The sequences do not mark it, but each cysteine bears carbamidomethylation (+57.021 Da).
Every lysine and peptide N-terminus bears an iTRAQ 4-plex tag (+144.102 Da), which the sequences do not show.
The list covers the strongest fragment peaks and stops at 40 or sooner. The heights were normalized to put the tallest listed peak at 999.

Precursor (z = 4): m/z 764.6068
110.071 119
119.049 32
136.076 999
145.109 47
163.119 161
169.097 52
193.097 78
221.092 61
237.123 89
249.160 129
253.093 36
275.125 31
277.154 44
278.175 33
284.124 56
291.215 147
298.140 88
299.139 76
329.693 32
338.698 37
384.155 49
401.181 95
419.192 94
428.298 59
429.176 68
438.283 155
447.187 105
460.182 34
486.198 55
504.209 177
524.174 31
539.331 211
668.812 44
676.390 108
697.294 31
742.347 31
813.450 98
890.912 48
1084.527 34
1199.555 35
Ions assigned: y1 +K at 291.215, y2 +F at 438.283, y3 +T at 539.331, y4 +H at 676.390, y4++ at 338.698, y5 +H at 813.450, y8 +SSD[-18.0106] at 1084.527, y9 +D at 1199.555, y10++ +H at 668.812, y11++ +F at 742.347, y14++ +PAE at 890.912, y4-H2O++ at 329.693, PA internal at 169.097, YG-CO internal at 193.097, YG internal at 221.092, YL-CO internal at 249.160, HD internal at 253.093, HH internal at 275.125, YL internal at 277.154, PAE internal at 298.140, YGY internal at 384.155, PAEFHD internal at 697.294, immonium H at 110.071, immonium Y at 136.076, intact tag at 145.109
Likeliest peptide: QATYGYYLGNPAEFHDSSD[-18.0106]HHTFK
Estimated confidence: long shot
Runners-up: QATYGYYLGNPAEFHDS[-18.0106]SDHHTFK, long shot; QATYGYYLGNPAEFHDSS[-18.0106]DHHTFK, long shot
The peaks do not settle the modification site.

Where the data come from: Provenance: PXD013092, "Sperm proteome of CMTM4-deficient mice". organism=Mus musculus. Sample conditions: material: sperm; itraq mix: Cmtm4 knockout and wild type. Digestion was done with trypsin. The measurements were made on Q Exactive.